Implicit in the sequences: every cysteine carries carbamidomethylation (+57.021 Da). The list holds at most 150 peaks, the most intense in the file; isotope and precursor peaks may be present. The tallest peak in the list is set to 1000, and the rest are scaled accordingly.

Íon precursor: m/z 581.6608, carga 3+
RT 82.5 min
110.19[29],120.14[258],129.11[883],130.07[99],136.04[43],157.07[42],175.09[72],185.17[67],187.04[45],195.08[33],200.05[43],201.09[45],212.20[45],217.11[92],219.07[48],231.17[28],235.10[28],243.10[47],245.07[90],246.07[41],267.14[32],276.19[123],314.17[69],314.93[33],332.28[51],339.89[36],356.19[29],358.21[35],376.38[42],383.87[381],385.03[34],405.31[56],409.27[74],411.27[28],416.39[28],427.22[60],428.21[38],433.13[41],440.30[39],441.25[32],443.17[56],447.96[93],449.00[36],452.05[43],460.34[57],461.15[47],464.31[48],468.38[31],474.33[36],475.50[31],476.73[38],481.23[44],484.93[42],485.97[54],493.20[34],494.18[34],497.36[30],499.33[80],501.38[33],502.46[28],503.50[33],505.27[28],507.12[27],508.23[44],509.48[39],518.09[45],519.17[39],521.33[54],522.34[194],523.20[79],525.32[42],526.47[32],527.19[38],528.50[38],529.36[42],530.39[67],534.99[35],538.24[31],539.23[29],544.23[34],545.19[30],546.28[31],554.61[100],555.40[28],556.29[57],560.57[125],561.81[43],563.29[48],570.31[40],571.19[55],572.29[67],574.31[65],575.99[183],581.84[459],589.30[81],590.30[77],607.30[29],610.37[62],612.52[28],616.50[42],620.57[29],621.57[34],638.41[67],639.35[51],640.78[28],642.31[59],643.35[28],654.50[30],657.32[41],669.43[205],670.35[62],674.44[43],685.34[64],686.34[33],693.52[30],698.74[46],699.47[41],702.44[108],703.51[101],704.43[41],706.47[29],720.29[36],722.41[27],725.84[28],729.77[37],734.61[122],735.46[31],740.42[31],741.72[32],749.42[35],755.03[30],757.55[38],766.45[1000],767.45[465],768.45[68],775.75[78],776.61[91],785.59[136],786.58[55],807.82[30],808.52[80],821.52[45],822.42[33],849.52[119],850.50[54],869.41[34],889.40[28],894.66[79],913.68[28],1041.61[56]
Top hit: KM(ox)ALELFKPFIYAR
How sure: 0.99
Elemental formula: C84H131N19O19S
Calculated monoisotopic mass: 1741.9589 Da
Precursor error: +0.9 ppm
Cleavages seen: 9 of 13
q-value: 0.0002
Precursor neutral mass: 1741.961 Da
Order not shown by the fragments: K1-M2, A3-L4, Y12-R14
Fragment assignments: 120.14 [Imm-F] | 276.19 [b2] | 383.87 [y6²⁺] | 409.27 [y3] | 447.96 [y7²⁺] | 460.34 [b4] | 522.34 [y4] | 523.20 [y4 iso1] | 575.99 [p-H2O³⁺] | 589.30 [b5] | 669.43 [y5] | 670.35 [y5 iso1] | 702.44 [b6] | 734.61 [y12²⁺] | 766.45 [y6] | 767.45 [y6 iso1] | 849.52 [b7] | 850.50 [b7 iso1] | 894.66 [y7] | 1041.61 [y8]

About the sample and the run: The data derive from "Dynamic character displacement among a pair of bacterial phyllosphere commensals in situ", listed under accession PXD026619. The study's record names Rhizobium sp. Leaf68 and Sphingomonas sp. Leaf257. Digestion of the proteins employed trypsin. Instrument used: Orbitrap Fusion. Fragmentation used: HCD. MS2 resolution: low (0.5 m/z tolerance).